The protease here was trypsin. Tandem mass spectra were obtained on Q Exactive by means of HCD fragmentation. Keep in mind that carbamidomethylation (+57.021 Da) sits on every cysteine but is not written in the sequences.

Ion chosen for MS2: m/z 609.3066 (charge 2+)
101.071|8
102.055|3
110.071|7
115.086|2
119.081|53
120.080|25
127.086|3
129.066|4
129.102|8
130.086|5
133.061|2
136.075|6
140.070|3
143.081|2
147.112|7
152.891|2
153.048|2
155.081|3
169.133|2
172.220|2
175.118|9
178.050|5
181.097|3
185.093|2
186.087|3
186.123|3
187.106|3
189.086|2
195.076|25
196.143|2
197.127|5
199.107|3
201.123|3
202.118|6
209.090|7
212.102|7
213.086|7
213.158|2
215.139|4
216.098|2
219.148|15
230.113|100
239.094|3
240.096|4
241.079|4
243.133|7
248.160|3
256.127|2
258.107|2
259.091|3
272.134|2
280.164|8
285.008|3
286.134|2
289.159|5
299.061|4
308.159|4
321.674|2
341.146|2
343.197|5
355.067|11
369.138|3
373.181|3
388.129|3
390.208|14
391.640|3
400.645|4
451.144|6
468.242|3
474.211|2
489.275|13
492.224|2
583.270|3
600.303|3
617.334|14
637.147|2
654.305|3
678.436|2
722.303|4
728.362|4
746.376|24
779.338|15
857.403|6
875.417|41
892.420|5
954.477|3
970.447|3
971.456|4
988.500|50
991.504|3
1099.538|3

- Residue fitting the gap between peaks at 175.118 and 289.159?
  For a gap of 114.041, the match is asparagine (N), with residue mass 114.043.

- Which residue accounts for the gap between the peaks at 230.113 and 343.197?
  The distance between the peaks is 113.084, which fits the residue mass of leucine or isoleucine (L/I), 113.084.

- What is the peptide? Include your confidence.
  * TQIEEQVTNR 99%

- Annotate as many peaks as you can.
  immonium Q = 101.07 | immonium E = 102.06 | y1+ = 175.12 | int VT = 201.12 | a2+ = 202.12 | b2-H2O+ = 212.10 | b2-NH3+ = 213.09 | int IE-CO = 215.14 | int TN = 216.10 | b2+ = 230.11 | int EQ-H2O = 240.10 | int EE-H2O = 241.08 | int IE = 243.13 | int EQ = 258.11 | int EE = 259.09 | y2-NH3+ = 272.13 | y2+ = 289.16 | b3+ = 343.20 | y3-NH3+ = 373.18 | y3+ = 390.21 | y4+ = 489.28 | b5-H2O+ = 583.27 | prec-H2O++ = 600.30 | y5+ = 617.33 | y6-H2O+ = 728.36 | y6+ = 746.38 | y7-H2O+ = 857.40 | y7+ = 875.42 | y8+ = 988.50 | y9-NH3+ = 1099.54

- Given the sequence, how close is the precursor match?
  The theoretical m/z is 609.3097, which gives an error of -5.0 ppm.

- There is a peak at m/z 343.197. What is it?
  Identity of m/z 343.197: b3+ - the first 3 residues (TQI), charge 1+.

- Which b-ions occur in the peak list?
  b2 and b3.